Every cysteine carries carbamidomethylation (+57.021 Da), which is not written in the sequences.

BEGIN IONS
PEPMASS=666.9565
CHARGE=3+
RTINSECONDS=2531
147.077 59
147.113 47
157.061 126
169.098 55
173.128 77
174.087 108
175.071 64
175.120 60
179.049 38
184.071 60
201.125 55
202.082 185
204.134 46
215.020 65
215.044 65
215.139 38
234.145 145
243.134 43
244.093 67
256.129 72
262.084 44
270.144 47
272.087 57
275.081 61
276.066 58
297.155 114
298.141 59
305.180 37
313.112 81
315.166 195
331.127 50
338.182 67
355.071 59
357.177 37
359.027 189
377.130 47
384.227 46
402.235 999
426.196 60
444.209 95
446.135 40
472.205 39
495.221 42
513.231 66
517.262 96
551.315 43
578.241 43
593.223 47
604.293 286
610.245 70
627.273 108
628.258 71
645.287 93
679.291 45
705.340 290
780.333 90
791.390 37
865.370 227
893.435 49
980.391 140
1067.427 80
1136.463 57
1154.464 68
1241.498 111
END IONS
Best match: NSIENSLSSSDCTSDPASK (0.99)
Mods: only the fixed ones
Elemental formula: C77H127N23O37S
Theoretical neutral mass: 1997.8484 Da
Precursor mass error: -0.4 ppm
Cleavages seen: 16 of 18
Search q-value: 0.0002
Protein match: Prominin-1 (Prom1, O54990)
Position in protein: 297-315
Observed mass: 1997.848 Da
Annotated peaks: y1 (147.113); y2 (234.145); y3 (305.180); y4 (402.235); y5 (517.262); y6 (604.293); y7 (705.340); y8 (865.370); y9 (980.391); y10 (1067.427); y11 (1154.464); y12 (1241.498); b2 (202.082); b3 (315.166); b4 (444.209); b6 (645.287); y4-H2O (384.227); y11-H2O (1136.463); b2-H2O (184.071); b3-H2O (297.155); b3-NH3 (298.141); b4-H2O (426.196); b6-H2O (627.273); b6-NH3 (628.258); a2 (174.087); SS-CO internal (147.077); SS-H2O internal (157.061); PA internal (169.098); SI-CO internal (173.128); SS internal (175.071); SI internal (201.125); IE-CO internal (215.139); IE internal (243.134); EN internal (244.093); PAS internal (256.129); CT internal (262.084); DC internal (276.066); ENS-H2O internal (313.112); ENS internal (331.127); IEN internal (357.177); SSSD internal (377.130)

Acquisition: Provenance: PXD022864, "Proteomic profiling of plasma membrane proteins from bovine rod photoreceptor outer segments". The study covers Bos taurus and Mus musculus. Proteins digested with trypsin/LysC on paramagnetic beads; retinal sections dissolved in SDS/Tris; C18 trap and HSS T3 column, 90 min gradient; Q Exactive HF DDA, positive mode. Protease for the digest: trypsin. Fragmentation was carried out by HCD, with Q Exactive HF as the instrument.